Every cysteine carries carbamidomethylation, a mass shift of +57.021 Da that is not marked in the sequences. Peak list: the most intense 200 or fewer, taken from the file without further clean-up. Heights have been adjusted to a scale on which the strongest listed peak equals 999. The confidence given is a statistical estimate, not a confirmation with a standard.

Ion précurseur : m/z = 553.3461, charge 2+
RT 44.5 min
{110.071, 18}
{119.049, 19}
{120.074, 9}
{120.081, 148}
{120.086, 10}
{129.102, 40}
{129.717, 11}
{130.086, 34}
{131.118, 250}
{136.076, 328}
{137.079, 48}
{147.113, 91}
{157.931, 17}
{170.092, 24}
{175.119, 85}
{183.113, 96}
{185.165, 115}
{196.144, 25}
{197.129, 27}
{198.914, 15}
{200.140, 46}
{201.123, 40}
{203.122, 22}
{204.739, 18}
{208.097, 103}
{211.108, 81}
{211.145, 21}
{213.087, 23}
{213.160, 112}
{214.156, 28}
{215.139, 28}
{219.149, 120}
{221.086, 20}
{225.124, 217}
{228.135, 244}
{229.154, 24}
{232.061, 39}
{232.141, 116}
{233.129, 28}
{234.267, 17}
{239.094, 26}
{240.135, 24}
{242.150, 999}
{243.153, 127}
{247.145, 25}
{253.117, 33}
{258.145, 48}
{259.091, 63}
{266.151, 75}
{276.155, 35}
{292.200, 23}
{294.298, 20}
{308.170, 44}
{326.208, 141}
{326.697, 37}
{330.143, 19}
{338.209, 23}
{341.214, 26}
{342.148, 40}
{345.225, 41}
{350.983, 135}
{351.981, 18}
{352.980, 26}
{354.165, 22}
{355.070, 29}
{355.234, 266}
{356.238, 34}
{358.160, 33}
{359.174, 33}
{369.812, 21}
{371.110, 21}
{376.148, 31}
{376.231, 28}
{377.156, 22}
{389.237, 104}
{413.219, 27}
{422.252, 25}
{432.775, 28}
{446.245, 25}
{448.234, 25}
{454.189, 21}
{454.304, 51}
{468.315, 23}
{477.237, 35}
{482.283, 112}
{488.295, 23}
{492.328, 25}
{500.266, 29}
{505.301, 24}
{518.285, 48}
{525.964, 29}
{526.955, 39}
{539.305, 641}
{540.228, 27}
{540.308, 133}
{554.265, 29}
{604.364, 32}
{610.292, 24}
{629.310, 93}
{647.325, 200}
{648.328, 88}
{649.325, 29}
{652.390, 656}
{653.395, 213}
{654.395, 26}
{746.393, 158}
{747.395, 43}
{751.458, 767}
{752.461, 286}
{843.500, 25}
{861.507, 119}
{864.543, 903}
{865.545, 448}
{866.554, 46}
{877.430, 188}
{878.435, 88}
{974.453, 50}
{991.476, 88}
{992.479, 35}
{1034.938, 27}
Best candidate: LQIVLGHLGR
Match confidence: 99%
Molecular formula: C50H88N16O12 | Cleavages seen: 8 of 9 | Protein: Phytanoyl-CoA dioxygenase, peroxisomal (PHYH, O14832) | Taxon: Homo sapiens | Residues whose order the peaks leave open: L1-Q2
What each peak is: 175.119 y1 | 232.141 y2 | 345.225 y3 | 482.283 y4 | 539.305 y5 | 652.390 y6 | 326.697 y6++ | 751.458 y7 | 376.231 y7++ | 864.543 y8 | 432.775 y8++ | 242.150 b2 | 355.234 b3 | 454.304 b4 | 488.295 y9-NH3++ | 225.124 b2-NH3 | 338.209 b3-NH3 | 214.156 a2 | 185.165 IV-CO internal | 213.160 IV internal | 308.170 LGH internal | 110.071 immonium H | 243.153 b2 iso1 | 356.238 b3 iso1 | 540.308 y5 iso1 | 653.395 y6 iso1 | 654.395 y6 iso2 | 752.461 y7 iso1 | 865.545 y8 iso1 | 866.554 y8 iso2

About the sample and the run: Biological source: Homo sapiens. Protease used: trypsin. Peptide fragmentation: HCD.